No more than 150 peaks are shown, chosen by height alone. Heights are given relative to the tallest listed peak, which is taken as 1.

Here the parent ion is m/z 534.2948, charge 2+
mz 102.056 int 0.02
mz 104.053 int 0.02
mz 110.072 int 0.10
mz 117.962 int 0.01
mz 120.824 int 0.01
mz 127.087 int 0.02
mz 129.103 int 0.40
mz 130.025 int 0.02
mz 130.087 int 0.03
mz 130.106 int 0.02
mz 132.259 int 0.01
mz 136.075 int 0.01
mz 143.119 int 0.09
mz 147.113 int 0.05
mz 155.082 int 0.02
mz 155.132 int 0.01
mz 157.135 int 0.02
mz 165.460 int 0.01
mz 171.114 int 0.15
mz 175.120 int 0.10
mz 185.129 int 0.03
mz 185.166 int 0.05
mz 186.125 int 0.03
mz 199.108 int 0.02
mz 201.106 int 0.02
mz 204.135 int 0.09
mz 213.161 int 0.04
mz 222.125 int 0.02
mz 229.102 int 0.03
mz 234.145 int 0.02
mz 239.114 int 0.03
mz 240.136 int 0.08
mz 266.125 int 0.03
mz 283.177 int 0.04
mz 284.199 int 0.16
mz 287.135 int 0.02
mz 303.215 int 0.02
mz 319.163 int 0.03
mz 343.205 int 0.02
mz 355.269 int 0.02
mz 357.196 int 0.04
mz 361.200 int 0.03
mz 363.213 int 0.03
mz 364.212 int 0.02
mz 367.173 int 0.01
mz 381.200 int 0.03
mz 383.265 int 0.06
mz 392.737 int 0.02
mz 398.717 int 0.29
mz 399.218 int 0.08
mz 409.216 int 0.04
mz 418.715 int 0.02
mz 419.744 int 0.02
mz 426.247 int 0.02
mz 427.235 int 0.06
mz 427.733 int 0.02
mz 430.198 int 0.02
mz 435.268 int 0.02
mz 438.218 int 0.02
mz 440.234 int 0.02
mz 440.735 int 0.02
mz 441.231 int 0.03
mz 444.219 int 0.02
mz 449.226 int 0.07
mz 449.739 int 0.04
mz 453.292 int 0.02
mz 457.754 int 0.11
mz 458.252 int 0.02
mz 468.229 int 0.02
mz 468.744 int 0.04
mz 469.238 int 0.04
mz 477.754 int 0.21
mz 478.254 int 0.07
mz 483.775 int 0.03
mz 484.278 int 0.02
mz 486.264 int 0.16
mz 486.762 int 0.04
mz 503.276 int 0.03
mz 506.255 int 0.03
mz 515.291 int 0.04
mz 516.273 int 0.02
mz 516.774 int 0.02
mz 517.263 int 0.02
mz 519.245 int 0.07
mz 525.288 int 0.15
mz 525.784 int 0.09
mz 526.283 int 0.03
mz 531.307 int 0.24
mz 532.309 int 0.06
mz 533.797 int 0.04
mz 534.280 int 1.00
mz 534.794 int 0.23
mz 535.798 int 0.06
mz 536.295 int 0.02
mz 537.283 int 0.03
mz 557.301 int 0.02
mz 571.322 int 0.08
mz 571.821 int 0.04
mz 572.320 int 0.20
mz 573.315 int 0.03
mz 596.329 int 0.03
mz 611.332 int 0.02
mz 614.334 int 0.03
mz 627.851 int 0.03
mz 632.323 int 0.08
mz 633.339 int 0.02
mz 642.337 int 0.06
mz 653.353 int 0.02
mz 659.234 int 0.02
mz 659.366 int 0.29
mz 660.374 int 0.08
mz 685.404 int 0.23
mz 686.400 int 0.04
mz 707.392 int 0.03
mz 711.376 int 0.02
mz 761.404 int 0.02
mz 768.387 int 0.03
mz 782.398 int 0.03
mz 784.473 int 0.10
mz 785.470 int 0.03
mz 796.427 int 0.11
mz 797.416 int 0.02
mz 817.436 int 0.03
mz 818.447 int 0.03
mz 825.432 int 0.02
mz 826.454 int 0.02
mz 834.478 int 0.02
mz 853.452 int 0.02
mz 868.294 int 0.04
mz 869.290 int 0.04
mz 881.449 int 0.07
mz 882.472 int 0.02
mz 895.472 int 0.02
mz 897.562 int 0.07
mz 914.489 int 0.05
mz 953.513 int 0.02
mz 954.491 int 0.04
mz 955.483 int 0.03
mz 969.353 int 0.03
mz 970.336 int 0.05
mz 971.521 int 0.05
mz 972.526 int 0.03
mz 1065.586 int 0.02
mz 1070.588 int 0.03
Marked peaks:
* 175.120 = y1 +R
* 361.200 = y2 +W
* 531.307 = y4 +GL
* 659.366 = y5 +Q
* 796.427 = y6 +H
* 398.717 = y6(2+)
* 954.491 = y8 +GT
* 477.754 = y8(2+)
* 171.114 = b2 +LG
* 409.216 = b4 +TH
* 537.283 = b5 +Q
* 707.392 = b7 +GL
* 642.337 = y5-17
* 440.234 = y7-18(2+)
* 468.744 = y8-18(2+)
* 469.238 = y8-17(2+)
* 143.119 = a2
* 525.288 = parent-18(2+)
* 357.196 = internal GLW
* 367.173 = internal THQ
* 110.072 = Imm-H
* 399.218 = y6(2+) isotope
* 440.735 = y7-18(2+) isotope
* 478.254 = y8(2+) isotope
* 532.309 = y4 isotope
* 660.374 = y5 isotope
Match: LGTHQGLWR, confident
Error: +7.3 ppm; Share of listed intensity explained: 29%; Backbone bonds with an ion: 7 of 8; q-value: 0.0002; Stretches of unproven order: G6-L7
Likely co-fragmented peptide: AVLVLGPDRK (2+), giving y1 147.113, b3 284.199, y2 303.215, b4 383.265, y5 572.320, y6 685.404, y7 784.473, y8 897.562

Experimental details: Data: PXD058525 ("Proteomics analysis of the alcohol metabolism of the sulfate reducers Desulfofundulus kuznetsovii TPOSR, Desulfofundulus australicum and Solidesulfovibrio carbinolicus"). Sample conditions: material: cells; genotype: wild type; treatment: electron donor: ethanol; dose: 20 mM; medium: sulfate basal medium with cobalt and vitamin B12; time: mid-exponential phase. The proteins were cleaved with trypsin. MS instrument: Orbitrap Exploris 480 | fragmentation: HCD.